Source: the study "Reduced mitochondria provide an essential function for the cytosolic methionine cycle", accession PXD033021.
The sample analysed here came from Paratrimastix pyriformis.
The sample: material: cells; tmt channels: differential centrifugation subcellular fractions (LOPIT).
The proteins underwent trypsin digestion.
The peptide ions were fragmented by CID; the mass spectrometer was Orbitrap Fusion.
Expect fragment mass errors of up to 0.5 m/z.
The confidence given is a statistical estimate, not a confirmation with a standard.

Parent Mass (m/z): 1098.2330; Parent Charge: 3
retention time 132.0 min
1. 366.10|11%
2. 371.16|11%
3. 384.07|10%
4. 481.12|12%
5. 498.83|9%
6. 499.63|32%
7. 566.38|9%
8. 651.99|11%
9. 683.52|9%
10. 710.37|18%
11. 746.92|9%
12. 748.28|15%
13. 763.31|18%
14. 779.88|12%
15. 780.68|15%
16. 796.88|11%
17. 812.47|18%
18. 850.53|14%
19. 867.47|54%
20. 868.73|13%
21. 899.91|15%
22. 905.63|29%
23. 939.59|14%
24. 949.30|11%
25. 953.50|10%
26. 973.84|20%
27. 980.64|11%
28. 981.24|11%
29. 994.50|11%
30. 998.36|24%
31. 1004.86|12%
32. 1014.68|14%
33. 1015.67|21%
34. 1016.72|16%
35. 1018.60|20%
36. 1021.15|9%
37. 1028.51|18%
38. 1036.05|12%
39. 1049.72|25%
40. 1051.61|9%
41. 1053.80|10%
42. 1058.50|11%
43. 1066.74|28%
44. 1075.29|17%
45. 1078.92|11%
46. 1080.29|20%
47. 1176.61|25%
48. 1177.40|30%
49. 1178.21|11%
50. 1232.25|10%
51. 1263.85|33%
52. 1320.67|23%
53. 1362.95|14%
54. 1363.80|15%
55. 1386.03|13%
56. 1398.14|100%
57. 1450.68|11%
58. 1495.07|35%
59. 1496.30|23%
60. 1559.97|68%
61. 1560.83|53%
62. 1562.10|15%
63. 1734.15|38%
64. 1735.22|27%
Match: (+229.16)-TDMWSPASASGPAAPAAPAGATATIELAQPVR
Confidence in the match: fairly confident
Modifications: a TMT 6/10/11-plex tag on the N-terminus
Formula: C141[13C]4H231N38[15N]O46S
Calculated mass: 3291.6761 Da
Precursor mass error: +0.3 ppm
Bond coverage: 10 of 31
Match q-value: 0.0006
Organism: Paratrimastix pyriformis
Precursor neutral mass: 3291.677 Da
Order not shown by the fragments: T1-S5, P6-A7, S8-A9, P12-A14, P15-A17, P18-I25, L27-A28, Q29-R32
Interpreted peaks:
y4+	499.63
y6+	683.52
y15++	748.28
y7+	812.47
b5+	850.53
y18++	867.47
b18-H2O++	939.59
y22++	1015.67
b7+	1018.60
b9+	1176.61
b25-H2O++	1232.25
b10+	1263.85
b11+	1320.67
b28++ or y14+	1398.14
y15+	1495.07
b14+ or b31++	1559.97
y18+	1734.15
y18+ 13C	1735.22